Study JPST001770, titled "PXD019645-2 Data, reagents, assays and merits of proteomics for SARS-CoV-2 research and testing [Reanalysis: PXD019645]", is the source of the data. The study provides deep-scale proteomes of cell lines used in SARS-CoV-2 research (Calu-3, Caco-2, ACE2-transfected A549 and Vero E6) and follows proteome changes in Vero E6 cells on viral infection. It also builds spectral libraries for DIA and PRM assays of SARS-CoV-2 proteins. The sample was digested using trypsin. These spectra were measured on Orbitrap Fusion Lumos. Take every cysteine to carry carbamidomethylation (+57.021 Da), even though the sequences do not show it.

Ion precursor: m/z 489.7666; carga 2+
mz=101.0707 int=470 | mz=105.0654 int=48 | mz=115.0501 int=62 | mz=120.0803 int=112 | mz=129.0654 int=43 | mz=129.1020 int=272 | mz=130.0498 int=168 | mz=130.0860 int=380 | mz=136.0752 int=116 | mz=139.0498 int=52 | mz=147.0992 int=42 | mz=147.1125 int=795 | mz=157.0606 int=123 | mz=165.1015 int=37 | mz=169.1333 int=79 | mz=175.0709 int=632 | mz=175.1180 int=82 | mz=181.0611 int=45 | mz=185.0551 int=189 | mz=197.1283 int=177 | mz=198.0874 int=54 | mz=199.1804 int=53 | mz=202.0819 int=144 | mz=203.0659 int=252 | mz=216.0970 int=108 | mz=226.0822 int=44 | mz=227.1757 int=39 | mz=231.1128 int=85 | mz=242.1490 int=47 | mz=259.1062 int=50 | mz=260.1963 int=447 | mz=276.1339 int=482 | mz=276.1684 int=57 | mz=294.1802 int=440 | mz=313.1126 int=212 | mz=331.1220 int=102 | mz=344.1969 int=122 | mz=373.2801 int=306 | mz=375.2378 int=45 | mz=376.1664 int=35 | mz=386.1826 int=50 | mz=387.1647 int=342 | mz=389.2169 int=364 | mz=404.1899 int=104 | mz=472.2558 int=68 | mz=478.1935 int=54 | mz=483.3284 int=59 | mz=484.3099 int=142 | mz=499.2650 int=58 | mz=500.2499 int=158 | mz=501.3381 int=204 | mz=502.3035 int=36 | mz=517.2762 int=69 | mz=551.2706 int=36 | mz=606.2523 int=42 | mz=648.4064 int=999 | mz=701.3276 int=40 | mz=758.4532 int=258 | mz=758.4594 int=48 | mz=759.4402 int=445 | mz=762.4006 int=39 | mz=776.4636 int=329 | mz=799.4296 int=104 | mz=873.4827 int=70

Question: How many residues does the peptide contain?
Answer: Length: 8 residues.

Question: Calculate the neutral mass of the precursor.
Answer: 977.519 Da. Working: subtract the proton mass 1.00728 from the m/z, then multiply by 2.

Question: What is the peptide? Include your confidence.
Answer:
- DSQFQIIK, confident

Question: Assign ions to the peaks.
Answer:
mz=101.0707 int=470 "imm Q" | mz=105.0654 int=48 "?" | mz=115.0501 int=62 "?" | mz=120.0803 int=112 "imm F" | mz=129.0654 int=43 "?" | mz=129.1020 int=272 "y1-18" | mz=130.0498 int=168 "?" | mz=130.0860 int=380 "y1-17" | mz=136.0752 int=116 "?" | mz=139.0498 int=52 "?" | mz=147.0992 int=42 "?" | mz=147.1125 int=795 "y1" | mz=157.0606 int=123 "?" | mz=165.1015 int=37 "?" | mz=169.1333 int=79 "?" | mz=175.0709 int=632 "a2" | mz=175.1180 int=82 "?" | mz=181.0611 int=45 "?" | mz=185.0551 int=189 "b2-18" | mz=197.1283 int=177 "?" | mz=198.0874 int=54 "internal-SQ-18" | mz=199.1804 int=53 "internal-II-28" | mz=202.0819 int=144 "?" | mz=203.0659 int=252 "b2" | mz=216.0970 int=108 "internal-SQ" | mz=226.0822 int=44 "?" | mz=227.1757 int=39 "internal-II" | mz=231.1128 int=85 "?" | mz=242.1490 int=47 "internal-QI" | mz=259.1062 int=50 "?" | mz=260.1963 int=447 "y2" | mz=276.1339 int=482 "internal-QF" | mz=276.1684 int=57 "?" | mz=294.1802 int=440 "?" | mz=313.1126 int=212 "b3-18" | mz=331.1220 int=102 "b3" | mz=344.1969 int=122 "?" | mz=373.2801 int=306 "y3" | mz=375.2378 int=45 "?" | mz=376.1664 int=35 "?" | mz=386.1826 int=50 "?" | mz=387.1647 int=342 "?" | mz=389.2169 int=364 "internal-FQI" | mz=404.1899 int=104 "internal-QFQ" | mz=472.2558 int=68 "?" | mz=478.1935 int=54 "b4" | mz=483.3284 int=59 "y4-18" | mz=484.3099 int=142 "y4-17" | mz=499.2650 int=58 "?" | mz=500.2499 int=158 "?" | mz=501.3381 int=204 "y4" | mz=502.3035 int=36 "internal-FQII" | mz=517.2762 int=69 "internal-QFQI" | mz=551.2706 int=36 "?" | mz=606.2523 int=42 "b5" | mz=648.4064 int=999 "y5" | mz=701.3276 int=40 "b6-18" | mz=758.4532 int=258 "?" | mz=758.4594 int=48 "?" | mz=759.4402 int=445 "y6-17" | mz=762.4006 int=39 "?" | mz=776.4636 int=329 "y6" | mz=799.4296 int=104 "?" | mz=873.4827 int=70 "?"

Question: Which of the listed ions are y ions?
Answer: y1, y2, y3, y4, y5 and y6.